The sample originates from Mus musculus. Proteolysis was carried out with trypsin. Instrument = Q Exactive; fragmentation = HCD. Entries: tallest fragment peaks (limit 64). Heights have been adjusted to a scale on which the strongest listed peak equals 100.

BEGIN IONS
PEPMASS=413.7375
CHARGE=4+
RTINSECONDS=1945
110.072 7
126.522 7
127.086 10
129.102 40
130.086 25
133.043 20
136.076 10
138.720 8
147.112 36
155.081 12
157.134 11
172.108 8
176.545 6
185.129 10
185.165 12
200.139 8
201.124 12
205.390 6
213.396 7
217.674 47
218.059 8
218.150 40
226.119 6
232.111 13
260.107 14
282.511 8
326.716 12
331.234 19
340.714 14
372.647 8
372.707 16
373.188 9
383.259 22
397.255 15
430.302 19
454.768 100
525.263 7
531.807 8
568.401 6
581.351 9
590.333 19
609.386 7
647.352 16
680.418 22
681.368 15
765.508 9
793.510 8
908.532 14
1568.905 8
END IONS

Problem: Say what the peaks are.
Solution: y1 +K 147.112 | y2 +A 218.150 | y3 +I 331.234 | y4 +V 430.302 | y5 +C(+57.02) 590.333 | y6 +G 647.352 | y7²⁺ +P 372.707 | b6 609.386 | b7 +A 680.418 | b7²⁺ 340.714 | b8 +L 793.510 | b8²⁺ 397.255 | b9 +D 908.532 | b9²⁺ 454.768 | b11²⁺ +PG 531.807 | y1-H2O 129.102 | y1-NH3 130.086 | y2-H2O 200.139 | y2-NH3 201.124 | a8 765.508 | int. PG-CO 127.086 | int. PG 155.081 | int. AL-CO 157.134 | int. AL 185.129 | int. GC(+57.02) 218.059 | int. PGA 226.119 | int. C(+57.02)V-CO 232.111 | int. C(+57.02)V 260.107 | int. C(+57.02)VI 373.188 | int. PGAALD 525.263 | imm C(cam) 133.043

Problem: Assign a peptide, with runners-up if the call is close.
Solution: {"VKRPGAALDPGC(+57.02)VIAK": 0.99}

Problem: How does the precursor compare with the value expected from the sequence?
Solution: The mass error is -1.8 ppm, as the calculated m/z is 413.7383.

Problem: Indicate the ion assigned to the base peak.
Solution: The signal at m/z 454.768 is annotated b9²⁺: the first 9 residues (VKRPGAALD), charge 2+.